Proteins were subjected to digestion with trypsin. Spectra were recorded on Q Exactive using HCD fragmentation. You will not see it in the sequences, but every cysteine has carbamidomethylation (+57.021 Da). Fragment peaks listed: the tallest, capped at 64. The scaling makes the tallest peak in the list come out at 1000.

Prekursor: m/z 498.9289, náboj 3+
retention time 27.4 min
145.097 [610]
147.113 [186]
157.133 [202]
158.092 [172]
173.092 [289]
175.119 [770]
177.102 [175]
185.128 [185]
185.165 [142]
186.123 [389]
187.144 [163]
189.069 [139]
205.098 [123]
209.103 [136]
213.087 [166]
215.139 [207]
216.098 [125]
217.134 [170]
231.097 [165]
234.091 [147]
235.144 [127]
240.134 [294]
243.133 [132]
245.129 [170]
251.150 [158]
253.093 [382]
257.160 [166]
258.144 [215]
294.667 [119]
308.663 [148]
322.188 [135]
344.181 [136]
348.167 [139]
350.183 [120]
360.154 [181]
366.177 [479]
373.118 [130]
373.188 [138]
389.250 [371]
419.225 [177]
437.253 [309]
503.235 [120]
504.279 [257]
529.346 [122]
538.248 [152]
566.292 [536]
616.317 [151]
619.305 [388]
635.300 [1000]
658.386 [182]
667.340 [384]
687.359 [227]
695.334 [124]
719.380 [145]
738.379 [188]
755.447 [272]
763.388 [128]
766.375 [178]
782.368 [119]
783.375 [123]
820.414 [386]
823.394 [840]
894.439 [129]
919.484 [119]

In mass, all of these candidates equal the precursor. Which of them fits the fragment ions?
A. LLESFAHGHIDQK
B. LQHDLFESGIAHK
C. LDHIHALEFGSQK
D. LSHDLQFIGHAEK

Option C: LDHIHALEFGSQK.

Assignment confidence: very strong
Annotated peaks: 566.292 = y5; 366.177 = b3; 240.134 = b4++; 173.092 = y3-NH3++; 687.359 = b6; 258.144 = y2-NH3; 147.113 = y1; 419.225 = y4; 257.160 = y2-H2O; 616.317 = b5; 308.663 = b5++; 348.167 = y6++; 344.181 = b6++; 322.188 = int IHA; 695.334 = y6; 503.235 = int DHIH